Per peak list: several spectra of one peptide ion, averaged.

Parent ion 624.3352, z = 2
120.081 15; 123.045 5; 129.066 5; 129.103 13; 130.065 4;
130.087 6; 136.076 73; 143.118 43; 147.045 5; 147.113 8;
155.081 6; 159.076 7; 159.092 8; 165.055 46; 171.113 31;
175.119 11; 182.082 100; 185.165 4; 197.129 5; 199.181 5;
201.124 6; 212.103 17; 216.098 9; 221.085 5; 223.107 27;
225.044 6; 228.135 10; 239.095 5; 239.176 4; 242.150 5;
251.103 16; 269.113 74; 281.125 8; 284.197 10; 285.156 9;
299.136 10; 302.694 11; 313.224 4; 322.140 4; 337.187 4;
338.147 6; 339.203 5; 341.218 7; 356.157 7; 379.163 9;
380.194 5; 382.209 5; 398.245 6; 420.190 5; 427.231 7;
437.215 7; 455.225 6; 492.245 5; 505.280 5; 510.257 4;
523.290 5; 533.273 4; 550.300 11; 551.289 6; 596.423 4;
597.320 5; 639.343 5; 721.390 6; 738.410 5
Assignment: GILGPNSVLGASY
Confidence: 99%
Not ruled out: none
Mods: none | Elemental formula: C56H90N14O18 | Calculated mass: 1246.6558 Da | Explained intensity: 61% | Bond coverage: 7 of 12 | Source protein: Phospholipase A1 (pldA, P0A921) | Residues: 100-112 | Organism: Escherichia coli | Order not shown by the fragments: G1-I2, P5-S7, L9-A11
Ions assigned: 129.07 [int GA], 136.08 [Y immonium], 143.12 [a2], 155.08 [int GP], 159.08 [int AS], 171.11 [b2], 182.08 [y1], 212.10 [int PN], 216.10 [int GAS], 242.15 [int LGA], 251.10 [y2-H2O], 269.11 [y2], 281.13 [int PNS-H2O], 284.20 [b3], 299.14 [int PNS], 313.22 [a4], 322.14 [y3-H2O], 341.22 [b4], 356.16 [int GPNS], 379.16 [y4-H2O], 382.21 [int LGPN], 492.25 [y5-H2O], 510.26 [y5], 639.34 [b7], 721.39 [b8-NH3], 738.41 [b8]

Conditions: The sample analysed here came from Escherichia coli. Fragment ions were generated by HCD.